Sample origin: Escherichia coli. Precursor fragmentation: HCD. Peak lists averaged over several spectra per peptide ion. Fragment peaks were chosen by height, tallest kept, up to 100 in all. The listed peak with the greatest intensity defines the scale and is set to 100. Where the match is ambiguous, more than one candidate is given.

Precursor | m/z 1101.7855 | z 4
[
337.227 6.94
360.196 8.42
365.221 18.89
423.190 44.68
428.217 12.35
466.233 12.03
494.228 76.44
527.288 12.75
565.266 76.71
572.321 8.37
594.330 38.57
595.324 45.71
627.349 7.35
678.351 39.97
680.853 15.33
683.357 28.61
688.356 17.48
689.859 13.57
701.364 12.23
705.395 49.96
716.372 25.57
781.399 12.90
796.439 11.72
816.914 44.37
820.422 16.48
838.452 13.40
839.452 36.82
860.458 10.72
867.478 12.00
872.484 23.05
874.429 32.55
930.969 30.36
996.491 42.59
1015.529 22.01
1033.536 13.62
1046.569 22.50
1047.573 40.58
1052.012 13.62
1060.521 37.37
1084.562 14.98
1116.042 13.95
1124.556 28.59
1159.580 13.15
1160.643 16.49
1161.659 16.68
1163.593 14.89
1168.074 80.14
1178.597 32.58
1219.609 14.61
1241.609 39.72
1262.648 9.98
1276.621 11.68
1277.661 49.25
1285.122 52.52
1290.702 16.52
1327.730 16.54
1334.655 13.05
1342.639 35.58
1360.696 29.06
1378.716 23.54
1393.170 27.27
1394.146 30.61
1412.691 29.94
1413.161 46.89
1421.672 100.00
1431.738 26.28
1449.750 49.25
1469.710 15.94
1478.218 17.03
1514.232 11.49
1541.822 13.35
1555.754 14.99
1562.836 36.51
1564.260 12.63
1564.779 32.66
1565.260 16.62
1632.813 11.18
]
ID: Q(-17.03)VDPAALTVHYVTALGTDSFSQQMLDAWRGENVDTSLTQR
P(correct): 99%
Mods: cyclisation to pyroglutamate on Q1 | Monoisotopic mass: 4403.1128 Da | Order not shown by the fragments: Q1-P4, T8-H10, G30-E31, N32-V33, T35-R40
Fragment matches: b4 at 423.190; a5 at 466.233; b5 at 494.228; b6 at 565.266; b7 at 678.351; b13-H2O++ at 680.853; y12++ at 688.356; b13++ at 689.859; y6 at 705.395; b14-H2O++ at 716.372; y13++ at 781.399; y14++ at 816.914; y7 at 820.422; b9-H2O at 860.458; y15++ at 874.429; y16++ at 930.969; y17++ at 996.491; b10 at 1015.529; y9 at 1033.536; y18-NH3++ at 1052.012; y18++ at 1060.521; y19-NH3++ at 1116.042; y19++ at 1124.556; y20++ at 1168.074; b11 at 1178.597; y11 at 1219.609; y21++ at 1241.609; b12 at 1277.661; y22++ at 1285.122; y23++ at 1342.639; b13-H2O at 1360.696; b13 at 1378.716; y24++ at 1393.170; y25++ at 1421.672; b14 at 1449.750; y26-NH3++ at 1469.710; y26++ at 1478.218; y28-NH3++ at 1555.754; b15 at 1562.836; y28++ at 1564.260; y28++ iso1 at 1564.779; y28++ iso2 at 1565.260; y14 at 1632.813